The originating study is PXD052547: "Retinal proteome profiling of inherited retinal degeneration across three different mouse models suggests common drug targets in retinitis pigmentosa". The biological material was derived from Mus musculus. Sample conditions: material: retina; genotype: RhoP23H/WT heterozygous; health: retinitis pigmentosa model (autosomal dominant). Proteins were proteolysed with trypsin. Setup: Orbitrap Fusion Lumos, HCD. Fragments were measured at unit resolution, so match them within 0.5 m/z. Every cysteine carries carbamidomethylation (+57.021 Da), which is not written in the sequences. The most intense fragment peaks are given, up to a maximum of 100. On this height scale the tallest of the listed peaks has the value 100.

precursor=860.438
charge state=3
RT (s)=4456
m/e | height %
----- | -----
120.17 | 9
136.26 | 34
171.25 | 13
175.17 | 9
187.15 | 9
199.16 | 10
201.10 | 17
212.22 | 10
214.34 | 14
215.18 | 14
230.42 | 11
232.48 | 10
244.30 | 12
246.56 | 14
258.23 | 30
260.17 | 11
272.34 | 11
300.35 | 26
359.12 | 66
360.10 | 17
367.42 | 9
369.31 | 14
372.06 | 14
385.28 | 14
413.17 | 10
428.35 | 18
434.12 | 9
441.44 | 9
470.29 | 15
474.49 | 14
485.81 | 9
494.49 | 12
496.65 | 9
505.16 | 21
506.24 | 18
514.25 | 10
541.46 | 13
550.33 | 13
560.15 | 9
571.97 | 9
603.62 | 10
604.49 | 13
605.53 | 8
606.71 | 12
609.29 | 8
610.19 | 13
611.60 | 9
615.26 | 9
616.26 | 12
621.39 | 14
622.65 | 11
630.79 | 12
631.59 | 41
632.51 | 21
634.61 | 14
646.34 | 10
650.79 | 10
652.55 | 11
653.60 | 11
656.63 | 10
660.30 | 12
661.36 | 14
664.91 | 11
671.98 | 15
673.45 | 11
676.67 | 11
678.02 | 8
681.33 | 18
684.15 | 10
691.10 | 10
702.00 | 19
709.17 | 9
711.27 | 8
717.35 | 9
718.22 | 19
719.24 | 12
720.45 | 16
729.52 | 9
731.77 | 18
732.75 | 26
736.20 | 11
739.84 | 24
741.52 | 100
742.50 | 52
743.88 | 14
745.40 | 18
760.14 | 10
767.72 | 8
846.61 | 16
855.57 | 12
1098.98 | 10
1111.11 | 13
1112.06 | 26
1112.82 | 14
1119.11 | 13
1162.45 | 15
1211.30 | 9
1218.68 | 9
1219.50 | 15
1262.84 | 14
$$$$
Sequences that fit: {"RAEISNAIDQ(deam)YVTGTIGEGEDLVK": 0.65, "RAEISNAIDQYVTGTIGEGEDLVK as its M+1 isotope": 0.30}
The 1 Da shift has two readings: isotope or deamidation.
Protein match: Bifunctional purine biosynthesis protein ATIC (Atic, Q9CWJ9)
Protein positions: 484-507
Observed mass: 2578.292 Da
Ion assignments under the best match:
136.26  immonium Y
359.12  y3
360.10  y3 isotope
428.35  b8^2+
470.29  b4
474.49  y4
485.81  b9^2+
610.19  y12^2+
631.59  b11^2+
660.30  y6
681.33  b12^2+
846.61  y8
855.57  b8
1111.11  b21^2+
1112.06  y21^2+
1218.68  y12